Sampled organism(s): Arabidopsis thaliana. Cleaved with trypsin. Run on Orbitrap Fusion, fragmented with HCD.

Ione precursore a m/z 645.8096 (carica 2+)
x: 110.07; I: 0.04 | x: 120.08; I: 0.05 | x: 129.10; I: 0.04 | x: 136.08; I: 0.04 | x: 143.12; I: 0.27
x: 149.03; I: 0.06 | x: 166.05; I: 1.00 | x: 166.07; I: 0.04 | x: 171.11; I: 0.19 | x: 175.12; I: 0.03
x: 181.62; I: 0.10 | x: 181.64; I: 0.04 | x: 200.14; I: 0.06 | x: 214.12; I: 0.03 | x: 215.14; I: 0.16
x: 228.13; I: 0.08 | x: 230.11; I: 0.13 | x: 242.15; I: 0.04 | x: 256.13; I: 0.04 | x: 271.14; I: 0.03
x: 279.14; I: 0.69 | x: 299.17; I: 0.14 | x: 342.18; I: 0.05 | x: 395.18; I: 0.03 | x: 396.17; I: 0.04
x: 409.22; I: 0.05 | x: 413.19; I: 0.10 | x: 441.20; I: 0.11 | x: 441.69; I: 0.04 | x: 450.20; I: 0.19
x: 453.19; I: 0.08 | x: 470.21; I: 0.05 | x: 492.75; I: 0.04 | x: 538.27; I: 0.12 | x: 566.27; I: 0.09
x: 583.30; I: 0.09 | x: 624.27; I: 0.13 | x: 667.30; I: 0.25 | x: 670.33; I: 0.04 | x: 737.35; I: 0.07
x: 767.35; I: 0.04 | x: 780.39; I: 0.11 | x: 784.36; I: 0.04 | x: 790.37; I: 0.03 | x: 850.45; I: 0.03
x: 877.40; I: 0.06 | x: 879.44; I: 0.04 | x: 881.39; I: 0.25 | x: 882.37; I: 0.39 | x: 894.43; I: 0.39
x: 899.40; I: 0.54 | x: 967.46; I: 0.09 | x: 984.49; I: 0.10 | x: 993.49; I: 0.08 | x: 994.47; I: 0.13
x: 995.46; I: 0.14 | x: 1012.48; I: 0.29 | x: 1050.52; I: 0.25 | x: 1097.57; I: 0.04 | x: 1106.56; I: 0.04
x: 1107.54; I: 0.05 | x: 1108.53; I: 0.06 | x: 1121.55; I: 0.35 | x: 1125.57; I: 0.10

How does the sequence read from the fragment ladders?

From precursor m/z 645.8096 and charge 2+, the neutral mass comes to 1289.605 Da.

b-ion series, N-terminus onward, starting at 1.007 (a proton):
b(n) 413.19: +412.18 = an unresolved gap
b(n) 470.21: +57.02 = G
b(n) 583.30: +113.09 = L/I
b(n) 670.33: +87.03 = S
b(n) 784.36: +114.03 = N
b(n) 899.40: +115.04 = D
b(n) 1012.48: +113.08 = L/I
b(n) 1125.57: +113.09 = L/I
Whole peptide (MH+, less water) minus the last b ion: 147.03 = M(+15.99)

Result: (412.18 Da)GLSNDLLM[Oxidation], incomplete where a mass is shown. Mass does not tell L from I, so L stands for either.

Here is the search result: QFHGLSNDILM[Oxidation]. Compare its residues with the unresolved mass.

412.18: QFH, 412.186 by calculation
Peptide mass: 1289.607 Da (calculated).

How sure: 99%
Assigned peaks: 110.07 is immonium H, 120.08 is immonium F, 143.12 is int GL-28, 166.05 is y1, 171.11 is int GL, 215.14 is y2-64, 279.14 is y2, 395.18 is b3-18, 396.17 is b3-17, 413.19 is b3, 441.20 is b8-18^2+, 441.69 is b8-17^2+, 450.20 is b8^2+, 453.19 is b4-17, 470.21 is b4, 566.27 is b5-17, 583.30 is b5, 670.33 is b6, 767.35 is b7-17, 784.36 is b7, 881.39 is b8-18, 882.37 is b8-17, 899.40 is b8, 984.49 is a9, 994.47 is b9-18, 995.46 is b9-17, 1012.48 is b9, 1097.57 is a10, 1107.54 is b10-18, 1108.53 is b10-17, 1125.57 is b10